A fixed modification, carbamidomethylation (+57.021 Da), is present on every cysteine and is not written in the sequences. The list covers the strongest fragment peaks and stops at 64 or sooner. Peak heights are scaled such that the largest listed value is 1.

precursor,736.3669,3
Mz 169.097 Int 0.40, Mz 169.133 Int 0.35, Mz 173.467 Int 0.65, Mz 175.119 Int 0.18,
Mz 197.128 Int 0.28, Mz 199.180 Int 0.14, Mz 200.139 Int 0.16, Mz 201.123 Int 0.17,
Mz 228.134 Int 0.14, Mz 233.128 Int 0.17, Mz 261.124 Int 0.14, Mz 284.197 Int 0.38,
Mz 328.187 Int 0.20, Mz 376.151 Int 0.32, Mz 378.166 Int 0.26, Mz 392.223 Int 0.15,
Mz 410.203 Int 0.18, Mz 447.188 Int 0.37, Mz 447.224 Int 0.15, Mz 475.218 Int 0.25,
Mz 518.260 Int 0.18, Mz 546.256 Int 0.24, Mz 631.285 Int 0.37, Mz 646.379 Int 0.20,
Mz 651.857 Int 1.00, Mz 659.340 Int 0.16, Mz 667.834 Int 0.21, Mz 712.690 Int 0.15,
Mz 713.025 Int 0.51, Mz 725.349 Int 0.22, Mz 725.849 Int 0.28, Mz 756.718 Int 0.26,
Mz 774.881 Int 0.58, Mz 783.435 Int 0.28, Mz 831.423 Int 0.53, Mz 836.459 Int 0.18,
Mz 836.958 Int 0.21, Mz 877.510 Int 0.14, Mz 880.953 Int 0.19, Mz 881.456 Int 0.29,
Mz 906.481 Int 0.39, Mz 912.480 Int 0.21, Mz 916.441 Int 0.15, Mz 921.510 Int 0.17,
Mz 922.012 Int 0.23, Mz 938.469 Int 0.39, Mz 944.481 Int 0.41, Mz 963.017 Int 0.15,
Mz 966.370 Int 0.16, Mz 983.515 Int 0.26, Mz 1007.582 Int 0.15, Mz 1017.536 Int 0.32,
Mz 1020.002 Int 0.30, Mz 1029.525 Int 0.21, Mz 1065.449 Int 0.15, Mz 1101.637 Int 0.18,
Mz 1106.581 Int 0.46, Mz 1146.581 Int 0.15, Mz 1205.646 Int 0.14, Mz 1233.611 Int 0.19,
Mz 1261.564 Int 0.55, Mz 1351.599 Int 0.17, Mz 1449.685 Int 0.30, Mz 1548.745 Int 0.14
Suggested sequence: APYDVIVDTSYAEHAVESIK 99%
Chemical formula: C99H151N23O34 | Calculated monoisotopic mass: 2206.0794 Da | Mass error: -0.2 ppm | Matched intensity: 43% | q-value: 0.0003
Fragment annotation:
774.881	y14(2+)
831.423	y15(2+)
169.097	b2
938.469	y17(2+)
447.188	b4
376.151	internal PYD
1449.685	y13
1020.002	y18(2+)
881.456	y16(2+) M+1
725.849	y13(2+) M+1
783.435	y7
983.515	y9
378.166	internal YDV
475.218	internal PYDV
546.256	b5
725.349	y13(2+)
667.834	y12(2+)
912.480	y8
328.187	internal DVI
646.379	y6
880.953	y16(2+)
1233.611	y11
518.260	a5
659.340	b6
712.690	y19(3+)
392.223	y7(2+)
1146.581	y10
1548.745	y14

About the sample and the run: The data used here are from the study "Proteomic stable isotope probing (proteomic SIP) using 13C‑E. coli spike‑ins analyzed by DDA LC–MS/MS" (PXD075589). Sample details: organism: mouse gut microbiome with Escherichia coli spike-in; material: feces peptides spiked with E. coli peptides; treatment: 13C-labeled E. coli peptide spike-in; dose: 2 atom% 13C. Protease used: trypsin. The measurements used Orbitrap Fusion as the mass spectrometer and HCD for fragmentation.